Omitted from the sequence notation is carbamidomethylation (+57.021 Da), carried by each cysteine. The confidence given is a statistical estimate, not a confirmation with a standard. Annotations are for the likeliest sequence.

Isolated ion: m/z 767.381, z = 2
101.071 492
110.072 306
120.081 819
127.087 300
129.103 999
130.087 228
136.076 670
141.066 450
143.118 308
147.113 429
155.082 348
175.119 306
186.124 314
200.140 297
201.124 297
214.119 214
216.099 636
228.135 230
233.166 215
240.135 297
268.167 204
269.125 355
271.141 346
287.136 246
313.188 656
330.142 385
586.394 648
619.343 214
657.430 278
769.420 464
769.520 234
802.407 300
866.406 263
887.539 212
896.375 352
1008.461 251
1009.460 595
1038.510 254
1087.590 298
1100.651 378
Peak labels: y1 +R at 175.12; y7 at 896.38; y8 +I at 1009.46; b2 +GP at 155.08; b3 +I at 268.17; a2 at 127.09; Imm-F at 120.08
Matches:
  GPIEKIEENDSFR, 90%
Modified residues: none | Molecular formula: C66H104N18O24 | Calculated mass: 1532.7471 Da | Bonds covered: 5 of 12 | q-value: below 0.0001 | Measured neutral mass: 1532.747 Da

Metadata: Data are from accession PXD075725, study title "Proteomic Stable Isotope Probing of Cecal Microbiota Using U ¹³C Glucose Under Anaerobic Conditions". The sample: organism: mouse cecal microbiota; treatment: 100% U-13C glucose labelling; medium: deoxygenated M9 medium with 0.3 g/L sodium thioglycolate; setting: anaerobic incubation. The sample was digested using trypsin. Precursors were fragmented using HCD; instrument: Orbitrap Fusion Lumos.